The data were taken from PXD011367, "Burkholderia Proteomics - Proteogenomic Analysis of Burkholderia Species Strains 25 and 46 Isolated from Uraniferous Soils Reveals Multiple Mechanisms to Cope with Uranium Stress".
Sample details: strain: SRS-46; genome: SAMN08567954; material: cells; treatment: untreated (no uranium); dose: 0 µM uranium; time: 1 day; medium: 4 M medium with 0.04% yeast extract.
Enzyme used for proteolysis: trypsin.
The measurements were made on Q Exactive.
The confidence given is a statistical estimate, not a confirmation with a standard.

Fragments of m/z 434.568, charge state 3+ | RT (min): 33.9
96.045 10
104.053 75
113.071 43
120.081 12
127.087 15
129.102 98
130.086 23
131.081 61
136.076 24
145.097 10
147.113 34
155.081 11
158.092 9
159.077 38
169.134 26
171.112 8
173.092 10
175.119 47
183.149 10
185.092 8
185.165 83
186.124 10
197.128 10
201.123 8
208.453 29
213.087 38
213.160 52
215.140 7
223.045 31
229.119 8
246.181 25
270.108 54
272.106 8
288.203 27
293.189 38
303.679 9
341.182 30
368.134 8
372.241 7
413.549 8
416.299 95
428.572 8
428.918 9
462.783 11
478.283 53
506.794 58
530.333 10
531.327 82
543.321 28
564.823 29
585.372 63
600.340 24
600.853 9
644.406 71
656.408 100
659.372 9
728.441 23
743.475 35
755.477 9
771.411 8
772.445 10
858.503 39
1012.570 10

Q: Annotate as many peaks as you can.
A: 129.102 (y1-H2O); 416.299 (y3); 531.327 (y4); 104.053 (imm M); 644.406 (y5); 131.081 (a2); 506.794 (y9²⁺); 270.108 (int(GPD)); 478.283 (y8²⁺); 858.503 (y7); 159.077 (b2); 743.475 (y6); 147.113 (y1); 130.086 (y1-NH3); 1012.570 (y9); 272.106 (b3-H2O); 428.572 (prec-H2O³⁺); 372.241 (y6²⁺)

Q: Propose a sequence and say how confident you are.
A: GTMGPDVIDIRK
Confidence: 0.99

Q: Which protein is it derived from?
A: Citrate synthase (gltA, A0A0J5WIT1, Burkholderia cepacia), residues 26 to 37; the same sequence is also encoded elsewhere (other genes: 1).